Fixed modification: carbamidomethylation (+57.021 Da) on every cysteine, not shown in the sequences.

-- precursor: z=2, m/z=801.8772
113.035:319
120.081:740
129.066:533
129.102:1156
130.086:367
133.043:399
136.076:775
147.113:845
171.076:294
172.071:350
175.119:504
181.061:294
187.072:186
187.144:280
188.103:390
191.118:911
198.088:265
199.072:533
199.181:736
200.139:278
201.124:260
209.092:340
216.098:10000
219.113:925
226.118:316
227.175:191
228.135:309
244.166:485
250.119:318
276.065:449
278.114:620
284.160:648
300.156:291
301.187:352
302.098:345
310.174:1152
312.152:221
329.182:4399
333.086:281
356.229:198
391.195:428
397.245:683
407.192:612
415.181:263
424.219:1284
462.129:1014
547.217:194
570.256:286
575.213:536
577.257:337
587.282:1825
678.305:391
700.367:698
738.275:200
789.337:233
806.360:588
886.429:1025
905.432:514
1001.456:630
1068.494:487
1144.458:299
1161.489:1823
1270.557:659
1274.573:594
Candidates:
#1 TNLICN(deam)GEIYNYK (0.99)
Mods: deamidation on N6
Mass error: +0.2 ppm
Explained intensity: 74%
Bond coverage: 10 of 12
What each peak is: 129.102 (y1-H2O); 130.086 (y1-NH3); 133.043 (Imm-C(cam)); 136.076 (Imm-Y); 147.113 (y1); 187.072 (int GE); 188.103 (a2); 198.088 (b2-H2O); 199.072 (b2-NH3); 199.181 (int LI-CO); 200.139 (int NL-CO); 216.098 (b2); 227.175 (int LI); 228.135 (int NL); 250.119 (int YN-CO); 276.065 (int CN(deam)); 278.114 (int YN); 300.156 (int GEI); 301.187 (a3); 302.098 (int N(deam)GE); 310.174 (y2); 312.152 (b3-NH3); 329.182 (b3); 333.086 (int CN(deam)G); 391.195 (int IYN); 407.192 (y3-NH3); 415.181 (int N(deam)GEI); 424.219 (y3); 462.129 (int CN(deam)GE); 570.256 (y4-NH3); 587.282 (y4); 700.367 (y5); 886.429 (y7); 1001.456 (y8); 1144.458 (y9-NH3); 1161.489 (y9); 1274.573 (y10)

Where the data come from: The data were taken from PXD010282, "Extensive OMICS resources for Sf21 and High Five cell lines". Species listed for the study: Spodoptera frugiperda and Trichoplusia ni. Sample details: strain: Sf21; material: cells; extract: tryptic peptides, high pH reversed-phase prefractionated; method: MaxQuant Andromeda peak list, HCD FTMS. Digest: trypsin. Processing: isotope clusters collapsed and converted to charge 1; other peaks left as measured.